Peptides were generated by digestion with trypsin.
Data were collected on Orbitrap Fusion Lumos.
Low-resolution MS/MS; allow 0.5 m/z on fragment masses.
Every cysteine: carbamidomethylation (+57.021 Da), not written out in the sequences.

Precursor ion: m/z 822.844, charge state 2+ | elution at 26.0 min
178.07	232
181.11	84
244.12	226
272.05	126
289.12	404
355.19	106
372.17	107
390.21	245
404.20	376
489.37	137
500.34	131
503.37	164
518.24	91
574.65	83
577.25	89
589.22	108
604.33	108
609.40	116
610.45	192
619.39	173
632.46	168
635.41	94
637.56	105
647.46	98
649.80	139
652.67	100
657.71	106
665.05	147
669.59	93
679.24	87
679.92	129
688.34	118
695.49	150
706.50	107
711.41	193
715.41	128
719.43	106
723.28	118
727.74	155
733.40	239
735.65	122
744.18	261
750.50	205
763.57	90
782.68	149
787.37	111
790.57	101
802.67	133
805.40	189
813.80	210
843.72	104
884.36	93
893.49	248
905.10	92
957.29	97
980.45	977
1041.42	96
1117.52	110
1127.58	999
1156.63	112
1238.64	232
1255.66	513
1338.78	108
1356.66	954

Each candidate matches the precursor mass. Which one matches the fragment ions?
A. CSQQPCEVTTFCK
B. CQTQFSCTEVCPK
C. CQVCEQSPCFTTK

CQTQFSCTEVCPK (B). Compare the matched b and y ions: 3 for A, 15 for B and 4 for C.

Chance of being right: 0.99
Peak labels:
- y2, 244.12
- b2-17, 272.05
- b2, 289.12
- b3-18, 372.17
- b3, 390.21
- y3, 404.20
- b4-18, 500.34
- y4, 503.37
- b4, 518.24
- y5, 632.46
- y6-18, 715.41
- y6, 733.40
- prec-18^2, 813.80
- a7, 884.36
- y7, 893.49
- y8, 980.45
- y9, 1127.58
- y10, 1255.66
- y11, 1356.66